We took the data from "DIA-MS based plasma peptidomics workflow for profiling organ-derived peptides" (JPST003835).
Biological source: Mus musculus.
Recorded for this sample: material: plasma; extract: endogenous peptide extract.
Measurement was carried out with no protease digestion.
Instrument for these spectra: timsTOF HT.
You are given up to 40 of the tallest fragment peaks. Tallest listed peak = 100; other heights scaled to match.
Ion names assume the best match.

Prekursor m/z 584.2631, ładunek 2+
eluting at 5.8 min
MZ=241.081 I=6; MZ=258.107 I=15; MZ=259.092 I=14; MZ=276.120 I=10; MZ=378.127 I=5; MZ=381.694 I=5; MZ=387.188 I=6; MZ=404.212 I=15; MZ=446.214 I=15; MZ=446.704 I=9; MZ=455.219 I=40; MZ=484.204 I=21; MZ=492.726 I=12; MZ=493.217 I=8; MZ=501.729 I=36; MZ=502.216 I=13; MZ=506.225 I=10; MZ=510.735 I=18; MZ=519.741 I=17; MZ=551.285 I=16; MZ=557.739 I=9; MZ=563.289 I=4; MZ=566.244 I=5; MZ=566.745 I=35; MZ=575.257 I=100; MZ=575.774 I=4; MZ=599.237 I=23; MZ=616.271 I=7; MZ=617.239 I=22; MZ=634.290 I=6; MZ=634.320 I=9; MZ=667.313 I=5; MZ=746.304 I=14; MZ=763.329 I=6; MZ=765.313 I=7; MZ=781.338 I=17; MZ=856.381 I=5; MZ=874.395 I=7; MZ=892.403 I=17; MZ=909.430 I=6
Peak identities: {"y_2 +QE": 276.12, "y_3 +K": 404.21, "y_4 +F": 551.29, "y_6 +DD": 781.34, "y_7 +K": 909.43, "y_7++": 455.22, "y_8++ +E": 519.74, "b_2 +EE": 259.09, "b_3 +K": 387.19, "b_4 +D": 502.22, "b_5 +D": 617.24, "b_7 +FK": 892.40, "b_7++": 446.70, "b_8++ +Q": 510.74, "y_2-H2O": 258.11, "y_6-H2O": 763.33, "y_7-H2O++": 446.21, "b_2-H2O": 241.08, "b_4-H2O": 484.20, "b_5-H2O": 599.24, "b_6-H2O": 746.30, "b_7-H2O": 874.40, "b_8-H2O++": 501.73, "precursor-H2O++": 575.26, "DDF internal": 378.13, "KDDF internal": 506.23}
Peptide call: EEKDDFKQE
How sure: near certain, 99%
Other candidates: none
Modifications: none
Cleavages seen: 8 of 8
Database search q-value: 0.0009
Source protein: Osteopontin (Spp1, P10923)
Precursor neutral mass: 1166.512 Da
Order not fixed by the main ion series: none